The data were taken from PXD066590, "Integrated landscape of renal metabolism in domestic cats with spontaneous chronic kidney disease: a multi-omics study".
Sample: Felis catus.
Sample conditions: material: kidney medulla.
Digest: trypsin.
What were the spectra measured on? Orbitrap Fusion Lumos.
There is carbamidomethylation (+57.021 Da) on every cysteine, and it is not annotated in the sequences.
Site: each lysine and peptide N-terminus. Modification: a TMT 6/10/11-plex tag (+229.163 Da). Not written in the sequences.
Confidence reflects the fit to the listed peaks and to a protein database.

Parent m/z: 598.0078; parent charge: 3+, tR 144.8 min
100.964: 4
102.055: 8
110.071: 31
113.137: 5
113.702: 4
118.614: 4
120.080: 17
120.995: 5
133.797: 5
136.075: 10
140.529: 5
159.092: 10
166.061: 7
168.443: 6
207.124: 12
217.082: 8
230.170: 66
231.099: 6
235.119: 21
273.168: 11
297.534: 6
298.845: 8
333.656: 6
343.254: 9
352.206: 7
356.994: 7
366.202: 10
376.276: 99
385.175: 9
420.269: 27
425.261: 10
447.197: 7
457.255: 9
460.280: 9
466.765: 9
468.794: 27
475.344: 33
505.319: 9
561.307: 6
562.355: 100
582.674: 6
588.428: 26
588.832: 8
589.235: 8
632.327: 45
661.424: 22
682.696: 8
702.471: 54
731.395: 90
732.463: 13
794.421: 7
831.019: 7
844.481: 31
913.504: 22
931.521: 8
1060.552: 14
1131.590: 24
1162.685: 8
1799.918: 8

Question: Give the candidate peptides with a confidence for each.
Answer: ICEVISEAVWK
Assignment confidence: confident

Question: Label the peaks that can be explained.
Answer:
102.055,immonium E
159.092,immonium W
217.082,internal SE
230.170,tag ion
273.168,y2-17^2
343.254,b1
376.276,y1
562.355,y2
632.327,b3
661.424,y3
731.395,b4
732.463,y4
844.481,b5
913.504,b6-18
931.521,b6
1060.552,b7
1131.590,b8